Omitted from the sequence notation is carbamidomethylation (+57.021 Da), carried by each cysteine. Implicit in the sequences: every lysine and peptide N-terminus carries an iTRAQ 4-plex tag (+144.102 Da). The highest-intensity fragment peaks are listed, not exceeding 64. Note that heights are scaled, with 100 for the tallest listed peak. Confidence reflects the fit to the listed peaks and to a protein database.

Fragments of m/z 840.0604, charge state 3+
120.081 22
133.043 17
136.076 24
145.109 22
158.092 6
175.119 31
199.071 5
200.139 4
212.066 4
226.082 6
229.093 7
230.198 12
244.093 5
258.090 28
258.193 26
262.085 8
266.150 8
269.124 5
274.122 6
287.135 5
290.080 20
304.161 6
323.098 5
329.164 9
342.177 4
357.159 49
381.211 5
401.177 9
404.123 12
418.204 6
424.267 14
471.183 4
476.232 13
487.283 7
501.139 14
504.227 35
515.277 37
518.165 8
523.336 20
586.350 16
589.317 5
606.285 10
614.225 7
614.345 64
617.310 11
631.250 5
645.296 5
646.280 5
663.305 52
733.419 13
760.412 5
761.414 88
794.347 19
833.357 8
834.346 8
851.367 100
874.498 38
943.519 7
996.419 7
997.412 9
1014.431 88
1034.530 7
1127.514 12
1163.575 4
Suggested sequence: LPCVFICENNLYGMGTSNER (prob. 99%)
Mods: only the fixed ones
Elemental formula: C104[13C]3H168N29[15N]O34S3
Mass error: +0.8 ppm
Share of listed intensity explained: 88%
Backbone bonds with an ion: 16 of 19
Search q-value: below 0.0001
Source protein: Pyruvate dehydrogenase E1 component subunit alpha, testis-specific form, mitochondrial (Pdha2, P35487)
Protein's organism: Mus musculus
Stretches of unproven order: P2-C3, T16-S17
Ion assignments: 120.081 = Imm-F; 133.043 = Imm-C(cam); 136.076 = Imm-Y; 145.109 = whole tag; 158.092 = y1-NH3; 175.119 = y1; 226.082 = internal-EN-H2O; 229.093 = internal-NN; 230.198 = a1; 244.093 = internal-EN; 258.090 = internal-PC; 258.193 = b1; 262.085 = internal-CE-CO; 274.122 = internal-IC; 287.135 = y2-NH3; 290.080 = internal-CE; 304.161 = y2; 342.177 = internal-NNL; 357.159 = internal-PCV; 401.177 = y3-NH3; 404.123 = internal-CEN; 418.204 = y3; 487.283 = a3; 504.227 = internal-PCVF; 515.277 = b3; 518.165 = internal-CENN; 586.350 = a4; 606.285 = y5; 614.345 = b4; 617.310 = internal-PCVFI; 645.296 = y6-H2O; 646.280 = y6-NH3; 663.305 = y6; 733.419 = a5; 761.414 = b5; 794.347 = y7; 833.357 = y8-H2O; 834.346 = y8-NH3; 851.367 = y8; 874.498 = b6; 996.419 = y9-H2O; 997.412 = y9-NH3; 1014.431 = y9; 1034.530 = b7; 1127.514 = y10; 1163.575 = b8

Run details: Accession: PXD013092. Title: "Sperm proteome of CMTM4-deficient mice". Taxon: Mus musculus. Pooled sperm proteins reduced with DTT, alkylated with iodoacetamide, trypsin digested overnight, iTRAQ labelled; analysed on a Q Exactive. The sample: material: sperm; itraq mix: Cmtm4 knockout and wild type. Digestion: trypsin. Measurements were performed with Q Exactive as the instrument.